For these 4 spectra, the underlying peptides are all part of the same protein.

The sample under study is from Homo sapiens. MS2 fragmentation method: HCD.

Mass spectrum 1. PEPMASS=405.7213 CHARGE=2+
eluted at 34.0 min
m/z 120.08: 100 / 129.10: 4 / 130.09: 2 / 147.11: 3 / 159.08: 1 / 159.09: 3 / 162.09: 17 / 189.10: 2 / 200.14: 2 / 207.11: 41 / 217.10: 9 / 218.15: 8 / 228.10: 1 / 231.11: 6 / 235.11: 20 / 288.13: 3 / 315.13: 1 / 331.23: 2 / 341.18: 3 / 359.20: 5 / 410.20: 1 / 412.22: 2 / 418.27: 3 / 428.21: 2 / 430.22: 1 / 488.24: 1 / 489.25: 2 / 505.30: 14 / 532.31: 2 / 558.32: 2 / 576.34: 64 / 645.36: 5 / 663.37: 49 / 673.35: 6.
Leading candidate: FSASSIAK (confident)
What each peak is:
* 120.08 = immonium F
* 129.10 = y1-H2O
* 130.09 = y1-NH3
* 147.11 = y1
* 159.08 = int SA
* 200.14 = y2-H2O
* 207.11 = a2
* 217.10 = b2-H2O
* 218.15 = y2
* 235.11 = b2
* 288.13 = b3-H2O
* 331.23 = y3
* 418.27 = y4
* 505.30 = y5
* 558.32 = y6-H2O
* 576.34 = y6
* 645.36 = y7-H2O
* 663.37 = y7

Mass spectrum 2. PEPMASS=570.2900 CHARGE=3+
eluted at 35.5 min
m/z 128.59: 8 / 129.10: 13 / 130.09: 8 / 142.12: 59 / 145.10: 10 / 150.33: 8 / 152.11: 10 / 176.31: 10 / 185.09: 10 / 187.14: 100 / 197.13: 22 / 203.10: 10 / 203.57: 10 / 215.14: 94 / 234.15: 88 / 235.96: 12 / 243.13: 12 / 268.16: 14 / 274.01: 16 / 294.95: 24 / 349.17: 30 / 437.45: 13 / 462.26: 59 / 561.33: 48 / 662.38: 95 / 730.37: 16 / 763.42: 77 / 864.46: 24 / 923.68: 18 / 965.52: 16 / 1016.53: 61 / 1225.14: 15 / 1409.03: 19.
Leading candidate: ITAEGNASTTTTVIDSK (confident)
What each peak is:
* 129.10 = y1-H2O
* 130.09 = y1-NH3
* 185.09 = int TT-H2O
* 187.14 = a2
* 197.13 = b2-H2O
* 203.10 = int TT
* 215.14 = b2
* 234.15 = y2
* 268.16 = b3-H2O
* 349.17 = y3
* 462.26 = y4
* 561.33 = y5
* 662.38 = y6
* 763.42 = y7
* 864.46 = y8
* 965.52 = y9

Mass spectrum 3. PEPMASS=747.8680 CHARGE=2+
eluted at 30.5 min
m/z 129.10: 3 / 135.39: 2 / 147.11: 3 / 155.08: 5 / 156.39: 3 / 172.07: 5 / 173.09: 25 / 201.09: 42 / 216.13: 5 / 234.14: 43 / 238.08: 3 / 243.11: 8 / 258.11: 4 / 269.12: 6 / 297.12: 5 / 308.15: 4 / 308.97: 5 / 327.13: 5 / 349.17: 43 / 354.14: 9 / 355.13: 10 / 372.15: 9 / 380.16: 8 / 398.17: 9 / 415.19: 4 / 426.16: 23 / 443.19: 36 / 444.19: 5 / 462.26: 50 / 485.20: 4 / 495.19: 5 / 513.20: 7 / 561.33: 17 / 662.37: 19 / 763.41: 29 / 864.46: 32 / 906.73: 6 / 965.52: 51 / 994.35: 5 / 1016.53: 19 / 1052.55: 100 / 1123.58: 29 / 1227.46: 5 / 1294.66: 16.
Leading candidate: AEGNASTTTTVIDSK (confident)
What each peak is:
* 129.10 = y1-H2O
* 147.11 = y1
* 172.07 = int GN
* 173.09 = a2
* 201.09 = b2
* 216.13 = y2-H2O
* 234.14 = y2
* 243.11 = int GNA
* 258.11 = b3
* 349.17 = y3
* 354.14 = b4-H2O
* 355.13 = b4-NH3
* 372.15 = b4
* 426.16 = b5-NH3
* 443.19 = b5
* 462.26 = y4
* 513.20 = b6-NH3
* 561.33 = y5
* 662.37 = y6
* 763.41 = y7
* 864.46 = y8
* 965.52 = y9
* 1052.55 = y10
* 1123.58 = y11
* 1294.66 = y13

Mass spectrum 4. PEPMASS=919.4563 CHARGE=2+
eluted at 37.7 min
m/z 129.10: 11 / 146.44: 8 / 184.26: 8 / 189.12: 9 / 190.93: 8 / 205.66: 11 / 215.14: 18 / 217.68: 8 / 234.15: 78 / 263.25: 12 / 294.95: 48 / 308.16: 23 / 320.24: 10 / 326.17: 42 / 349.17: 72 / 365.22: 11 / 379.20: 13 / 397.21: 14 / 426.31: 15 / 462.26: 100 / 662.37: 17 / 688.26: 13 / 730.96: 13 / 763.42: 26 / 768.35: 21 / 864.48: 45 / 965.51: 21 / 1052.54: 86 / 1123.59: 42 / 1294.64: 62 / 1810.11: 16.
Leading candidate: EITAEGNASTTTTVIDSK (confident)
What each peak is:
* 129.10 = y1-H2O
* 215.14 = a2
* 234.15 = y2
* 326.17 = b3-H2O
* 349.17 = y3
* 397.21 = b4-H2O
* 462.26 = y4
* 662.37 = y6
* 763.42 = y7
* 768.35 = b8-H2O
* 864.48 = y8
* 965.51 = y9
* 1052.54 = y10
* 1123.59 = y11
* 1294.64 = y13

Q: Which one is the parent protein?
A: Triadin (TRDN, Q13061).

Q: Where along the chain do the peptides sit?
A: EITAEGNASTTTTVIDSK (3-20), ITAEGNASTTTTVIDSK (4-20), AEGNASTTTTVIDSK (6-20), FSASSIAK (76-83).

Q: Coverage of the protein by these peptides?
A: They cover 4% of the protein, 26 of its 729 residues.